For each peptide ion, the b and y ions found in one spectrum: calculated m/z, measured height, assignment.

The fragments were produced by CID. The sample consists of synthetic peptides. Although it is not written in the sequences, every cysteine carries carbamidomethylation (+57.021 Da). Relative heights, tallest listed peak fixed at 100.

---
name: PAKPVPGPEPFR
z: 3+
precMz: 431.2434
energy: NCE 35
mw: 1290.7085
data:
  169.097: 12  # b2
  175.119: 3  # y1
  197.626: 7  # b4++
  210.124: 4  # y3++
  247.160: 3  # b5++
  274.645: 3  # y4++
  295.687: 14  # b6++
  297.192: 14  # b3
  322.187: 4  # y2
  323.171: 64  # y5++
  324.197: 14  # b7++
  351.682: 3  # y6++
  372.724: 5  # b8++
  394.245: 6  # b4
  400.208: 100  # y7++
  419.240: 72  # y3
  437.245: 5  # b9++
  485.771: 2  # b10++
  493.313: 46  # b5
  498.269: 4  # y9++
  548.283: 12  # y4
  559.306: 1  # b11++
  562.317: 24  # y10++
  590.366: 2  # b6
  597.835: 32  # y11++
  645.336: 29  # y5
  647.388: 22  # b7
  702.357: 25  # y6
  799.410: 9  # y7
  873.483: 1  # b9
  995.531: 1  # y9

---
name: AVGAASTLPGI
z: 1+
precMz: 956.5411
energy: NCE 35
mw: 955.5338
data:
  286.176: 3  # y3
  370.208: 3  # b5
  399.260: 5  # y4
  558.288: 6  # b7
  587.340: 2  # y6
  658.377: 8  # y7
  671.372: 100  # b8
  729.414: 2  # y8
  768.425: 5  # b9
  786.436: 8  # y9
  825.446: 7  # b10

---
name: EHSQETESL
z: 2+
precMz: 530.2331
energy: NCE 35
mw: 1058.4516
data:
  219.134: 33  # y2
  241.603: 2  # b4++
  267.109: 2  # b2
  348.177: 6  # y3
  421.170: 10  # b7++
  449.224: 10  # y4
  464.686: 100  # b8++
  465.712: 5  # y8++
  482.199: 12  # b4
  578.267: 3  # y5
  611.242: 14  # b5
  712.290: 15  # b6
  793.357: 1  # y7
  841.332: 55  # b7
  928.364: 22  # b8

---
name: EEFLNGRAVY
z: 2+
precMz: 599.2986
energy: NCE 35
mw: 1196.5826
data:
  182.081: 18  # y1
  259.092: 8  # b2
  281.150: 7  # y2
  352.187: 2  # y3
  396.722: 2  # y7++
  406.161: 10  # b3
  423.709: 1  # b7++
  459.227: 18  # b8++
  470.256: 19  # y8++
  508.762: 100  # b9++
  519.245: 7  # b4
  565.309: 38  # y5
  633.288: 5  # b5
  679.352: 55  # y6
  792.436: 18  # y7
  846.410: 7  # b7
  917.448: 18  # b8
  939.505: 19  # y8
  1016.516: 44  # b9

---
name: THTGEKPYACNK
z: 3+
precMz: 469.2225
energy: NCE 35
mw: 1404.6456
data:
  239.114: 25  # b2
  340.162: 5  # b3
  376.190: 3  # b7++
  376.673: 29  # y6++
  440.721: 3  # y7++
  457.722: 20  # b8++
  492.223: 3  # y4
  493.241: 3  # b9++
  526.226: 5  # b5
  533.753: 17  # y9++
  584.277: 100  # y10++
  630.277: 5  # b11++
  654.321: 7  # b6
  655.287: 7  # y5
  752.340: 10  # y6

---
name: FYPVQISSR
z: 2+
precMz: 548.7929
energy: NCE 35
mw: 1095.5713
data:
  262.151: 2  # y2
  311.139: 23  # b2
  349.183: 4  # y3
  393.727: 100  # y7++
  462.267: 5  # y4
  475.259: 2  # y8++
  507.260: 2  # b4
  590.326: 10  # y5
  635.319: 2  # b5
  689.394: 3  # y6
  748.403: 3  # b6
  786.447: 91  # y7
  835.435: 2  # b7

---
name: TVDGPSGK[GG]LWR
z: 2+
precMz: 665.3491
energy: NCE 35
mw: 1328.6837
data:
  201.123: 3  # b2
  316.150: 5  # b3
  361.198: 16  # y2
  373.172: 2  # b4
  470.225: 3  # b5
  474.282: 14  # y3
  479.267: 21  # y7++
  485.254: 1  # b9++
  507.778: 49  # y8++
  565.291: 100  # y9++
  578.293: 2  # b10++
  614.278: 1  # b7
  614.825: 8  # y10++
  716.420: 5  # y4
  773.442: 15  # y5
  856.416: 6  # b8
  860.474: 5  # y6
  957.526: 19  # y7
  969.500: 8  # b9
  1014.548: 19  # y8
  1129.575: 28  # y9
  1155.579: 7  # b10

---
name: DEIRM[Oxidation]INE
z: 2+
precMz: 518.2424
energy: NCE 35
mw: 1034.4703
data:
  148.060: 3  # y1
  245.077: 43  # b2
  262.103: 48  # y2
  358.161: 12  # b3
  375.187: 4  # y3
  387.694: 7  # b6++
  396.208: 4  # y6++
  444.716: 84  # b7++
  460.729: 3  # y7++
  661.297: 12  # b5
  678.324: 28  # y5
  774.381: 100  # b6
  791.408: 28  # y6
  888.424: 40  # b7